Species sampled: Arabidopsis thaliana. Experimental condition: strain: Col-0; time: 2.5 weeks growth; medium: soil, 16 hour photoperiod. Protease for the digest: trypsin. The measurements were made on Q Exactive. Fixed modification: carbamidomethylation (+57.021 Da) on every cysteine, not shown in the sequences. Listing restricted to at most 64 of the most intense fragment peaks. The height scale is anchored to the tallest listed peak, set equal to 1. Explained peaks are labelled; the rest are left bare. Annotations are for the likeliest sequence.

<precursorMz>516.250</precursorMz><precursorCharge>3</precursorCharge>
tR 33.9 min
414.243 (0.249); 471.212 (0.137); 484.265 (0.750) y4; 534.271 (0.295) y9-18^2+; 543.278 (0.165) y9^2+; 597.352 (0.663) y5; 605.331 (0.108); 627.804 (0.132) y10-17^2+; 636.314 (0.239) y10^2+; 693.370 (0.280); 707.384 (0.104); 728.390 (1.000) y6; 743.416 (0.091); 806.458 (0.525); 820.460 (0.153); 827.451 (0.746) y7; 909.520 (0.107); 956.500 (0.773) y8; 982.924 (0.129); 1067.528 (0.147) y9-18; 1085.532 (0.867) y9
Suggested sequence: STSWEEVMLHTAR (firm)
Elemental formula: C66H103N19O22S
Theoretical neutral mass: 1545.7246 Da
Share of listed intensity explained: 75%
Bond coverage: 7 of 12
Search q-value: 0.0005